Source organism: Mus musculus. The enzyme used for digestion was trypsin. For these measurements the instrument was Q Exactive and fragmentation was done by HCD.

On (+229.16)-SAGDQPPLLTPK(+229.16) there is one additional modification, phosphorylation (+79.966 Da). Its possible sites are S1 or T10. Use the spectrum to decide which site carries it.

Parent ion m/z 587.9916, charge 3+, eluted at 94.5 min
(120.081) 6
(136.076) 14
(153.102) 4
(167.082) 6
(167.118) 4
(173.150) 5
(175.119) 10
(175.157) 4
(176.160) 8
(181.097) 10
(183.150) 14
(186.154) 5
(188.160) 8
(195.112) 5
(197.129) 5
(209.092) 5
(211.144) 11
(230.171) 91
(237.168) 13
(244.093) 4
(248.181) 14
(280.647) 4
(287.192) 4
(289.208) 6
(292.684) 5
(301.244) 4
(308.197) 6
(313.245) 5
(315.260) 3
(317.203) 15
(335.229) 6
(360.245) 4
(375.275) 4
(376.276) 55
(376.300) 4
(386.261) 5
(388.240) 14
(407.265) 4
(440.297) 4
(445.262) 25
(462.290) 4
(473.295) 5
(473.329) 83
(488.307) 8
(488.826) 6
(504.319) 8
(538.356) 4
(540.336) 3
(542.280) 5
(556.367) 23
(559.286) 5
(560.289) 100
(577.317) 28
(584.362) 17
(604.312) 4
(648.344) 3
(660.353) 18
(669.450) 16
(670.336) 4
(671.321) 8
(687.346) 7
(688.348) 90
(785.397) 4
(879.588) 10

ion(s): b3 at 445.262, b4 at 560.289 and b5 at 688.348 | fits: T10 | does not fit: S1. The modification is located at T10, i.e. (+229.16)-SAGDQPPLLT(+79.97)PK(+229.16).

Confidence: 99%
Fragment annotation: 376.28 is y1, 473.33 is y2, 237.17 is y2^2, 317.20 is b1, 388.24 is b2, 445.26 is b3, 560.29 is b4, 688.35 is b5, 785.40 is b6, 556.37 is y3-H3PO4, 669.45 is y4-H3PO4, 335.23 is y4-H3PO4^2, 879.59 is y6-H3PO4, 440.30 is y6-H3PO4^2, 488.83 is y7-H3PO4^2, 542.28 is b4-H2O, 670.34 is b5-H2O, 671.32 is b5-NH3, 289.21 is a1, 360.25 is a2, 660.35 is a5, 167.12 is int. PP-CO, 183.15 is int. PL-CO, 195.11 is int. PP, 211.14 is int. PL, 244.09 is int. DQ, 308.20 is int. PPL, 230.17 is intact tag